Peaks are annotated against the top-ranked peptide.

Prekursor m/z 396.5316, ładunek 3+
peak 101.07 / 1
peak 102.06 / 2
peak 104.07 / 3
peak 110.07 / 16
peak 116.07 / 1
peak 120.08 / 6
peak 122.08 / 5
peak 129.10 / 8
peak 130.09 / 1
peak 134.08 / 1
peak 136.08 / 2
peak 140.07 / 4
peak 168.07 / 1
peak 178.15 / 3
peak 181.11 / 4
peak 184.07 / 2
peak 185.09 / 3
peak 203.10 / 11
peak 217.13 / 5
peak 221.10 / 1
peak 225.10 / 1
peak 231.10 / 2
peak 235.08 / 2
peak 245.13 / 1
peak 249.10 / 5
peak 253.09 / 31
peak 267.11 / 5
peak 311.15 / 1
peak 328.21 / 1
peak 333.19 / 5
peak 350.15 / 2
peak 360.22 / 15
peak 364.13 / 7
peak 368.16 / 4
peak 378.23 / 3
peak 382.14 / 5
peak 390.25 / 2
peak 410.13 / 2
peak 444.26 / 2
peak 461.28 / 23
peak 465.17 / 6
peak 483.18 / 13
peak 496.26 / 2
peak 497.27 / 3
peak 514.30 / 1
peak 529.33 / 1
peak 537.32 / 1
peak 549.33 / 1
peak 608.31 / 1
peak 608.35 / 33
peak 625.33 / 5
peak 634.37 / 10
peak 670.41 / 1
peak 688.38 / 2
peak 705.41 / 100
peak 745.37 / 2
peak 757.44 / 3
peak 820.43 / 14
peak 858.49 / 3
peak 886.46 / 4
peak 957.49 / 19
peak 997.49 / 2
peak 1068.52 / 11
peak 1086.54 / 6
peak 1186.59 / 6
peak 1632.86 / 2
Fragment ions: y3 +RSA at 333.19, y4 +K at 461.28, y5 +F at 608.35, y6 +P at 705.41, y7 +D at 820.43, y8 +H at 957.49, y9 +E at 1086.54, b2 +TE at 231.10, b3 +H at 368.16, b4 +D at 483.18, y4-NH3 at 444.26, y6-NH3 at 688.38, y9-H2O at 1068.52, b3-H2O at 350.15, b4-H2O at 465.17, a2 at 203.10, internal PF-CO at 217.13, internal HD-CO at 225.10, internal PF at 245.13, internal EH-H2O at 249.10, internal HD at 253.09, internal EH at 267.11, internal EHD-H2O at 364.13, internal EHD at 382.14, internal PFKR at 529.33, Imm-E at 102.06, Imm-H at 110.07, Imm-F at 120.08
Top hit: TEHDPFKRSA, probability 0.99
Elemental formula: C51H78N16O17; Calculated monoisotopic mass: 1186.5731 Da; Precursor error: -0.1 ppm; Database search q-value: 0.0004; Species: Homo sapiens; Residues whose order the peaks leave open: R8-A10

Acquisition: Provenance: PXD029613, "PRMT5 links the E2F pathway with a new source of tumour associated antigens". organism=Homo sapiens. Conditions of this sample: strain: HCT116; material: colon cancer cells. Peptides analyzed as is, no protease digest. Instrument for these spectra: Orbitrap Fusion Lumos.